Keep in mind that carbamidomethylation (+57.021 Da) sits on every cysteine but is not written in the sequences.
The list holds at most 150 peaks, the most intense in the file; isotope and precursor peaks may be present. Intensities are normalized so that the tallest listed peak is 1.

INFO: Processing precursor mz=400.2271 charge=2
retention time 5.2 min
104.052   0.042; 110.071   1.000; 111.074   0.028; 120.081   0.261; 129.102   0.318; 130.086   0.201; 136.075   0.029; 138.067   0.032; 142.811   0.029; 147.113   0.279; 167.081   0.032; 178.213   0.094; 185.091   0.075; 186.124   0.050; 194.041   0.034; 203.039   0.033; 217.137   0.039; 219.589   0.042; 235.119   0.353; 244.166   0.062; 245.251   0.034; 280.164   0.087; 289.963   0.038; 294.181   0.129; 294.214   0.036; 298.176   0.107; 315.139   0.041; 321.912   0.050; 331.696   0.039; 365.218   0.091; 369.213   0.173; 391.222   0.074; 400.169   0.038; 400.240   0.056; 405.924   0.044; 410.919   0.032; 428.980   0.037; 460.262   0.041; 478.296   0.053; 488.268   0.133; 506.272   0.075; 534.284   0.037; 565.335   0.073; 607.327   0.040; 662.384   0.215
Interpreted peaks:
147.113 y1+
294.181 y2+
365.218 y3+
478.296 y4+
565.335 y5+
662.384 y6+
331.696 y6++
235.119 b2+
506.272 b5+
129.102 y1-H2O+
130.086 y1-NH3+
391.222 parent-H2O++
167.081 int(PS-H2O)
185.091 int(PS)
280.164 int(PSL-H2O)
298.176 int(PSL)
369.213 int(PSLA)
110.071 imm(H)
120.081 imm(F)
111.074 imm(H) 13C
ID: HPSLAFK
Estimated probability: 99%
Modifications: none; Elemental formula: C38H58N10O9; Theoretical neutral mass: 798.4388 Da; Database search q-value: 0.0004; Residues the ladder does not order: none

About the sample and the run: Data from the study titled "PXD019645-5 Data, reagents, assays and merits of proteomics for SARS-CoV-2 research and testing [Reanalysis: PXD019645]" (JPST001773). The peptides result from digestion with trypsin. Tandem mass spectra were obtained on Orbitrap Fusion Lumos.